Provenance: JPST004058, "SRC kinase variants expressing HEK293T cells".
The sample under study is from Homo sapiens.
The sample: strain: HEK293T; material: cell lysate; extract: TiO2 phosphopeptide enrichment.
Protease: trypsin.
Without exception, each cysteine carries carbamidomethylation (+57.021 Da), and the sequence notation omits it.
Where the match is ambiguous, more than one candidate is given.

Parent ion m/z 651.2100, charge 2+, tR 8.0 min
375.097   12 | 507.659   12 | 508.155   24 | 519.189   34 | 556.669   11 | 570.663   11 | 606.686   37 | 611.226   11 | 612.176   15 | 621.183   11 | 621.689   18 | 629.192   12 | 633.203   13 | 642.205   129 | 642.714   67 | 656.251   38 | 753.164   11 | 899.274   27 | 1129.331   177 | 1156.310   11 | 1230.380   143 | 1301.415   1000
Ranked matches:
1. ATDDY(ph)HY(ph)EK - 0.99
Elemental formula: C50H70N12O25P2
Theoretical neutral mass: 1300.4050 Da
Bond coverage: 6 of 8
From protein: Splicing factor C9orf78 (C9orf78, Q9NZ63)
Residues: 273-281
Identified fragments:
m/z 1301.42: precursor+
m/z 1129.33: y7+
m/z 1230.38: y8+
m/z 642.21: precursor-H2O++
m/z 656.25: y4+
m/z 606.69: y8-H2O++
m/z 519.19: y3+
m/z 899.27: y5+
m/z 507.66: y6++